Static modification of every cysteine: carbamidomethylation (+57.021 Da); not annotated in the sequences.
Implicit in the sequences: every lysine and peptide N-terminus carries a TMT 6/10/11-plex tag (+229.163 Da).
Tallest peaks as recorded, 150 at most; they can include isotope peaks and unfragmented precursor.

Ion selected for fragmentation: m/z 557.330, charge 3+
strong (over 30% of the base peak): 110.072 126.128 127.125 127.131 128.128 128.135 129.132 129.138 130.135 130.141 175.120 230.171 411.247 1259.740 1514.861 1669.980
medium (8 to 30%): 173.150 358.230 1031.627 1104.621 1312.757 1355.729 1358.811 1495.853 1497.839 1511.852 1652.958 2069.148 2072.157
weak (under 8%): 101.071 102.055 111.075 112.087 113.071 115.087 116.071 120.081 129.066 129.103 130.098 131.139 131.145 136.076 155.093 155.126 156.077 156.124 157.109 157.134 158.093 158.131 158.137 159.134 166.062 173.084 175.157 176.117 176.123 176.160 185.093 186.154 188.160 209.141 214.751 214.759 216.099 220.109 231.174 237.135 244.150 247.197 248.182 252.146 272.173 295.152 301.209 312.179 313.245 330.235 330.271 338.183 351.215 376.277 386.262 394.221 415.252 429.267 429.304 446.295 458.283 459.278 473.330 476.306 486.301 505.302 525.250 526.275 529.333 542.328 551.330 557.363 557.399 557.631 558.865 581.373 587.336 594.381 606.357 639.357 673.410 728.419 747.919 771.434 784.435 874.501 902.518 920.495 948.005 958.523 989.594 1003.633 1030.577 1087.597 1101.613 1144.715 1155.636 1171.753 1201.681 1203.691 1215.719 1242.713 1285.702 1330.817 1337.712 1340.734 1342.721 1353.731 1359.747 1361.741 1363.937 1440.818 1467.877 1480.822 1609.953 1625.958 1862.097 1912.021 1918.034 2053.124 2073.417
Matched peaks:
imm(Q) 101.071
imm(H) 110.072
imm(H) iso1 111.075
imm(R-NH3) 112.087
tag reporter 126.128
tag reporter 127.125
tag reporter 127.131
tag reporter 128.128
tag reporter 128.135
tag reporter 129.132
tag reporter 129.138
tag reporter 130.135
tag reporter 130.141
tag reporter 131.139
tag reporter 131.145
y1-H2O 157.109
y1-NH3 158.093
y1 175.120
y1 iso1 176.123
tag ion 230.171
tag ion iso1 231.174
y2-NH3 295.152
y2 312.179
a1 330.235
b1 358.230
y3-NH3 394.221
y3 411.247
b2 459.278
y4 526.275
y7++ 542.328
precursor-H2O+++ 551.330
b3 587.336
y8++ 606.357
y5 639.357
int(SKID) 673.410
a5 1003.633
b5 1031.627
b6 1144.715
b7-NH3 1242.713
b7 1259.740
y9 1312.757
a8 1330.817
b8 1358.811
precursor 1669.980
Proposed peptide: QTQSKIDVHR, high
Intensity explained: 74%
Cleavages seen: 8 of 9
Observed mass: 1668.968 Da
Residues whose order the peaks leave open: S4-K5

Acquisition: The specimen is from Homo sapiens. Recorded for this sample: strain: iPSC line with NKX2-1 GFP and SFTPC tdTomato reporters; material: iPSC-derived alveolar epithelial type 2 cells; genotype: doxycycline-inducible KRAS G12D in AAVS1; extract: whole proteome; tmt mix: doxycycline vs vehicle. enzyme=trypsin. Spectra were acquired on Q Exactive HF-X. Fragments with a clear isotope pattern were recalculated as singly charged ions.